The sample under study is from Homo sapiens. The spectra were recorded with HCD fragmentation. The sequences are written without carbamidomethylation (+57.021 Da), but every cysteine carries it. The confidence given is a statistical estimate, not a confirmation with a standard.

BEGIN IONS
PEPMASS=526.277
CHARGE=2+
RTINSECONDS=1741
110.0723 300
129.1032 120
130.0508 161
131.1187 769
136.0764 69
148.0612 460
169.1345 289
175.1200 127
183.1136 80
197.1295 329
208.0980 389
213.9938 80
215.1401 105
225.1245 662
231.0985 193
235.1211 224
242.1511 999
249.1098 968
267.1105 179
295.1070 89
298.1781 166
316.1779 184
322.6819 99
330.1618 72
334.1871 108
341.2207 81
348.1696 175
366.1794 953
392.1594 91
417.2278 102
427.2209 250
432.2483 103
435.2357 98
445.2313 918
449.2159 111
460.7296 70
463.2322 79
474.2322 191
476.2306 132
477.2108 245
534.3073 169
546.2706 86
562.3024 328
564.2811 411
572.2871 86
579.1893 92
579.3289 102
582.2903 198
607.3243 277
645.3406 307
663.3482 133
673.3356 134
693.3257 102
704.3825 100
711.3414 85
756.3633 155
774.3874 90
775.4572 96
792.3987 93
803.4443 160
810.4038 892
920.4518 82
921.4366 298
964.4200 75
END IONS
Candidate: LQVEHPVTE
P(correct): 0.99
Other candidates: none
Mods: none; Molecular formula: C46H74N12O16; Calculated monoisotopic mass: 1050.5346 Da; Backbone bonds with an ion: 7 of 8; Measured neutral mass: 1050.539 Da
Peak assignments:
| m/z | ion |
|---|---|
| 242.1511 | b2 |
| 249.1098 | y2 |
| 366.1794 | int VEH |
| 445.2313 | y4 |
| 810.4038 | y7 |
| 225.1245 | b2-NH3 |
| 148.0612 | y1 |
| 564.2811 | y5-H2O |
| 197.1295 | int PV |
| 110.0723 | immonium H |
| 921.4366 | y8-NH3 |
| 169.1345 | int PV-CO |
| 607.3243 | b5 |
| 427.2209 | y4-H2O |
| 235.1211 | int HP |
| 582.2903 | y5 |
| 231.0985 | y2-H2O |
| 267.1105 | int EH |
| 348.1696 | int VEH-H2O |
| 298.1781 | int PVT |
| 130.0508 | y1-H2O |
| 803.4443 | b7 |
| 334.1871 | int HPV |
| 693.3257 | y6-H2O |
| 579.3289 | a5 |
| 704.3825 | b6 |
| 435.2357 | int HPVT |
| 792.3987 | y7-H2O |
| 711.3414 | y6 |
| 920.4518 | y8-H2O |
| 341.2207 | b3 |
| 463.2322 | int VEHP |
| 460.7296 | y8-H2O 2+ |